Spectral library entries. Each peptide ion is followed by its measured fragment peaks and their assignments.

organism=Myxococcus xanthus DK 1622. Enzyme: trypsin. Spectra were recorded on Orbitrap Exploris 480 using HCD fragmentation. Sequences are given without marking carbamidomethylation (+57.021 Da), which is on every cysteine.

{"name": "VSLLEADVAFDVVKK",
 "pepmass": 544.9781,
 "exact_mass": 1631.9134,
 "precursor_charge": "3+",
 "mzs": [269.1866,275.2082,282.1807,286.1402,298.1035,300.1917,314.1697,314.2088,316.1140,356.2186,362.1717,368.2222,369.1766,374.2753,387.1880,397.1711,403.7436,405.2135,415.1830,425.2400,429.1982,433.2101,443.2512,453.2761,473.3449,496.2740,510.7924,528.2725,532.2708,542.2926,588.3706,601.8234,603.3626,610.8293,613.3470,629.3142,649.3636,661.3884,667.3715,675.3493,676.2660,710.3767,712.3977,718.3427,723.9131,728.3819,735.4397,746.3713,758.4246,758.9376,763.3974,767.4297,772.4169,806.4773,817.4166,862.3589,905.5431,933.4976,1020.5704,1091.6090,1202.6407,1220.6511,1333.7513,1334.7192],
 "intensities": [5,29,45,5,9,9,12,23,15,7,6,9,6,18,4,7,8,5,5,8,15,8,14,13,18,6,10,6,9,8,32,26,5,58,6,6,6,6,82,5,9,6,5,4,41,21,70,5,9,5,16,63,4,100,4,7,39,9,54,81,8,58,13,11],
 "ann": ["","y2","b3-H2O","int. ADV","int. EAD-H2O","b3","int. LEA","int. SLL","int. EAD","int. LLE","int. FDV","y6^2","","y3","","","y7^2","","int. EADV","","int. LEAD","int. DVAF","int. SLLE","y8^2","y4","","y9^2","","","","y5","y11-H2O^2","","y11^2","","","","","y12^2","","","b7-H2O","","","y13^2","b7","y6","","y14-H2O^2","","","y14^2","","y7","","","y8","","y9","y10","y11-H2O","y11","",""]}
Confidence in the match: secure

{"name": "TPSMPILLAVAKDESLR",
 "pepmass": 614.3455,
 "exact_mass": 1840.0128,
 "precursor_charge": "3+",
 "mzs": [251.0693,258.7165,268.1302,286.1407,324.2272,345.1561,417.1785,475.6132,504.2827,508.3562,509.2558,549.4996,580.6641,580.9972,605.3260,607.8594,608.3408,619.3111,659.3503,664.4000,692.3312,694.3187,712.9288,744.4021,747.3944,778.4526,806.4354,813.4028,813.8853,816.4385,818.4451,821.9623,863.9050,870.9986,878.4495,888.4683,889.4516,917.5011,924.5415,988.5372,989.5525,1025.5206,1101.6140,1214.7107],
 "intensities": [11,6,20,9,11,6,8,7,9,8,11,6,35,42,8,9,10,16,10,9,26,9,100,8,19,24,9,7,8,7,35,42,10,13,25,17,15,13,10,25,8,31,12,9],
 "ann": ["","","b3-H2O","b3","int. PIL","","b4","","y4","","","","y16^3","y16^3 iso1","","y11^2","parent-H2O^3","y5","","y12^2","","","y13^2","","y6","y14^2","","","","","y7","y15^2","","","","","","y8","","y9","","","y10","y11"]}
Confidence in the match: secure